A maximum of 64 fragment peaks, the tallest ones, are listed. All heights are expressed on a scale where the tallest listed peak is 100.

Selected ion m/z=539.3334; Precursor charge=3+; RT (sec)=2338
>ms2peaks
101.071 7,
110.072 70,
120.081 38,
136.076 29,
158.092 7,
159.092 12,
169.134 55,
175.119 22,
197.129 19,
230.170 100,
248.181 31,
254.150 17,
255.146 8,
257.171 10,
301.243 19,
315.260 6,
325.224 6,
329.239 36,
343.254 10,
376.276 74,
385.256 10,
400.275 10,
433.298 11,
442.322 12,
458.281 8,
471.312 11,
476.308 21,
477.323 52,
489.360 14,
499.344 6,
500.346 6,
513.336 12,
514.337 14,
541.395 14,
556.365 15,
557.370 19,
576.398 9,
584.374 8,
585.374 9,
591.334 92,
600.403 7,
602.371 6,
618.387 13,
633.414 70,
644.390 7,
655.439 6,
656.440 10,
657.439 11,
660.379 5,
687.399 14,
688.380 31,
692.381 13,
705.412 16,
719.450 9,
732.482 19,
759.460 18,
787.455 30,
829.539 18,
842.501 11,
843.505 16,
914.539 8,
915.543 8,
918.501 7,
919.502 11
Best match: (tmt)-VFDPVPVGVTK(tmt)
Confidence in the match: near certain
PTMs: a TMT 6/10/11-plex tag on the N-terminus and a TMT 6/10/11-plex tag on K11
Theoretical neutral mass: 1614.9751 Da
Matched intensity: 54%
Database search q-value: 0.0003
Source protein: ATP-dependent RNA helicase A (DHX9, Q08211)
Protein's organism: Homo sapiens
Residues the ladder does not order: P4-V5
Peak assignments: 376.276 y1, 477.323 y2, 576.398 y3, 633.414 y4, 732.482 y5, 829.539 y6, 513.336 y8++, 329.239 b1, 476.308 b2, 591.334 b3, 787.455 b5, 301.243 a1, 759.460 a5, 169.134 internal PV-CO, 197.129 internal PV, 254.150 internal PVG, 120.081 Imm-F, 230.170 tag ion

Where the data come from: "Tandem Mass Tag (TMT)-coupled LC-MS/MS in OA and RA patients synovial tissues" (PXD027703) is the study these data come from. Species: Homo sapiens. Sample details: run type: fraction series; material: synovial tissue; mixed groups: rheumatoid arthritis pools and osteoarthritis pools; extract: high pH reversed-phase peptide fraction. Digestion was done with trypsin. How were the spectra acquired? On Q Exactive, using HCD.